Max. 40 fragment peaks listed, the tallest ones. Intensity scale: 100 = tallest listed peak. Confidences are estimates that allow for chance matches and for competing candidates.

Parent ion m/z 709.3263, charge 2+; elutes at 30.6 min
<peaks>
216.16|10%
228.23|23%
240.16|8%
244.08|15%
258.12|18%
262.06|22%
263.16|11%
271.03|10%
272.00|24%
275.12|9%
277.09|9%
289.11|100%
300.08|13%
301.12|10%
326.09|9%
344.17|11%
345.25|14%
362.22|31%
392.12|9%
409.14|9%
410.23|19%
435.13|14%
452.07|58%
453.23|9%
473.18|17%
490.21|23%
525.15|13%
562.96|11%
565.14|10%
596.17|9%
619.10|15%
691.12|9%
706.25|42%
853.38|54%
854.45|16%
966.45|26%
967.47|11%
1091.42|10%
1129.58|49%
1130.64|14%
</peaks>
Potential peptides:
1) C[+57.0215]QYLFSEQSQK (prob. 99%)
Calculated monoisotopic mass: 1416.6344 Da | Intensity explained: 71% | Backbone bonds with an ion: 8 of 10 | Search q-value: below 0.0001 | Taxon: Bacillus subtilis | Stretches of unproven order: C1-Q2, Q10-K11
Interpreted peaks:
| m/z | ion |
|---|---|
| 289.11 | b2 |
| 452.07 | b3 |
| 853.38 | y7 |
| 1129.58 | y9 |
| 706.25 | y6 |
| 362.22 | y3 |
| 966.45 | y8 |
| 272.00 | b2-NH3 |
| 490.21 | y4 |
| 258.12 | y2-NH3 |
| 473.18 | y4-NH3 |
| 854.45 | y7 isotope |
| 619.10 | y5 |
| 1130.64 | y9 isotope |
| 435.13 | b3-NH3 |
| 344.17 | y3-H2O |
| 967.47 | y8 isotope |
| 565.14 | b4 |
| 271.03 | b2-H2O |
| 453.23 | b3 isotope |
| 275.12 | y2 |

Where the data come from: Species: Bacillus subtilis subsp. subtilis NCIB 3610 = ATCC 6051 = DSM 10. Conditions of this sample: strain: NCIB 3610; material: pellicle biofilm cells; time: 28 h. Enzyme: trypsin. Fragmentation was carried out by HCD. Low-resolution MS/MS; allow 0.5 m/z on fragment masses.